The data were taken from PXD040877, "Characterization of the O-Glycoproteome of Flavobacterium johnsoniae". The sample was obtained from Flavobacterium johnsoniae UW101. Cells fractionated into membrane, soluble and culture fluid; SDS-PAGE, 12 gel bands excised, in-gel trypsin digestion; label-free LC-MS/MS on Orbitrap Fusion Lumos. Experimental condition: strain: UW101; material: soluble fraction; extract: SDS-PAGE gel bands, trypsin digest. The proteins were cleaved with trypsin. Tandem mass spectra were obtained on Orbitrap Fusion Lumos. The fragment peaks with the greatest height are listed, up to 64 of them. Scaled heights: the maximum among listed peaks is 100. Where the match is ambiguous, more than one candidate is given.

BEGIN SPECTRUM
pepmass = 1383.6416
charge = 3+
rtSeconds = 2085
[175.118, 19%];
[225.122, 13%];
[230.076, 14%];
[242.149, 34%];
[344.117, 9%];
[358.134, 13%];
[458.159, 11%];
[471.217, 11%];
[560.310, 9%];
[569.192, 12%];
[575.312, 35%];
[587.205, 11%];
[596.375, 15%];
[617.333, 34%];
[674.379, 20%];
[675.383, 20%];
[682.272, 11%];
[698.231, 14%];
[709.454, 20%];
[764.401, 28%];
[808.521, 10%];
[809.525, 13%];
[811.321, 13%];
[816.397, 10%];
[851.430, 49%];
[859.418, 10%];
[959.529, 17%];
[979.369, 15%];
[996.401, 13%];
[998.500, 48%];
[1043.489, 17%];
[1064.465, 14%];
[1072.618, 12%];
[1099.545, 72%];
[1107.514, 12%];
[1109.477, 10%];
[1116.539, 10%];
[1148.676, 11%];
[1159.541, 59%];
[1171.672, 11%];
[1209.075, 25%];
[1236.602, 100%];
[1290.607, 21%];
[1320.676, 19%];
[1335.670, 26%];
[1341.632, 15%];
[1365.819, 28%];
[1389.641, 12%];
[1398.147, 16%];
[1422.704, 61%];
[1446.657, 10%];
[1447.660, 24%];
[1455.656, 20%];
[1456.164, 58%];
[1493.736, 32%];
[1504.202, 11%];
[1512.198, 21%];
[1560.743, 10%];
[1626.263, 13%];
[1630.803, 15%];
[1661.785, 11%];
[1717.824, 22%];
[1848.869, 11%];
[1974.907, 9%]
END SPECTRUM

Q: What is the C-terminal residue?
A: Arginine, R.

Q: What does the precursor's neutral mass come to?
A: 4147.903 Da, where the mass equals 3 times (m/z − 1.00728).

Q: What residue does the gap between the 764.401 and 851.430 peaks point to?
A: The match is serine (S): gap 87.029, residue mass 87.032.

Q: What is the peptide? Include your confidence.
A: {"IQNDNNEANLIDNTYVSQQQESHASVHTFSFGGNLTR": "99%"}

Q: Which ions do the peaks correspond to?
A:
y1: 175.118
y5: 560.310
y6: 617.333
y7: 764.401
y8: 851.430
y9: 998.500
y10: 1099.545
y11: 1236.602
y12: 1335.670
y13: 1422.704
y14: 1493.736
y15: 1630.803
y16: 1717.824
y16++: 859.418
y21++: 1159.541
y22++: 1209.075
y23++: 1290.607
y25++: 1398.147
y26++: 1455.656
y27++: 1512.198
b2: 242.149
b4: 471.217
y19-NH3++: 1043.489
y20-NH3++: 1107.514
y25-NH3++: 1389.641
y26-H2O++: 1446.657
b2-NH3: 225.122
b6-NH3: 682.272
b7-NH3: 811.321
b9-NH3: 996.401
b10-NH3: 1109.477
int. ND: 230.076
int. NDN: 344.117
int. QND: 358.134
int. NDNN: 458.159
y26++ isotope: 1456.164